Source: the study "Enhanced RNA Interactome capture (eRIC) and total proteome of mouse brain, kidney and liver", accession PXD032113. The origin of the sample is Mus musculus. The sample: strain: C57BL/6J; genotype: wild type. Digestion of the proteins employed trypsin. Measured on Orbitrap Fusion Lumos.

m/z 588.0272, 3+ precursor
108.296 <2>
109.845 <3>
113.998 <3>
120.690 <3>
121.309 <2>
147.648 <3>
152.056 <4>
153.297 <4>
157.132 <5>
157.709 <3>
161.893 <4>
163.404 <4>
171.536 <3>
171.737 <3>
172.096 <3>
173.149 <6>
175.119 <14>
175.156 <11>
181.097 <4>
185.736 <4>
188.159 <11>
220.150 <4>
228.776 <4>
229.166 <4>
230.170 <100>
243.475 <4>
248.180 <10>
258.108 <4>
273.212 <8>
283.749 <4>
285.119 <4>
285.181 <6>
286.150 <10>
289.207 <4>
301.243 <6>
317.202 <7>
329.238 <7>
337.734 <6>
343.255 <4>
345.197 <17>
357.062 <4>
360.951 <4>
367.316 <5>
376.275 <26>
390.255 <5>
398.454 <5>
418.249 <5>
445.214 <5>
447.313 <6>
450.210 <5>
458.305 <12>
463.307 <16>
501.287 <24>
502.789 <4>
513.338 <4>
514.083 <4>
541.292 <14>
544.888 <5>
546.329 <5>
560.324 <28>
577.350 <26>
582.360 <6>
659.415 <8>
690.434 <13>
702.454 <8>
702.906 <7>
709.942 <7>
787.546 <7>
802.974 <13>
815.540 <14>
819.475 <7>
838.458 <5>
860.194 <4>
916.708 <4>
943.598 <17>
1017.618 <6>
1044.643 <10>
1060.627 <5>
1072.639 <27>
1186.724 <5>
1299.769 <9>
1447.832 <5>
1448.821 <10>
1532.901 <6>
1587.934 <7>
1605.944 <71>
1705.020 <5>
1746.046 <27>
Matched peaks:
- cleaved tag, 230.17
- a1, 317.20
- b1, 345.20
- y1, 376.28
- y2, 463.31
- y3-NH3, 560.32
- y3, 577.35
- y4, 690.43
- b2, 702.45
- a3, 787.55
- b3, 815.54
- y5, 819.48
- b4, 943.60
- a5, 1044.64
- y7, 1060.63
- b5, 1072.64
- b7, 1299.77
Sequences that fit:
1. (tmt)-DK(tmt)IQEINSK(tmt) [firm, 99%]
Elemental formula: C69[13C]12H139N16[15N]3O23
Precursor mass error: -0.4 ppm
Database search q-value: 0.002
Species: Mus musculus
Measured neutral mass: 1761.060 Da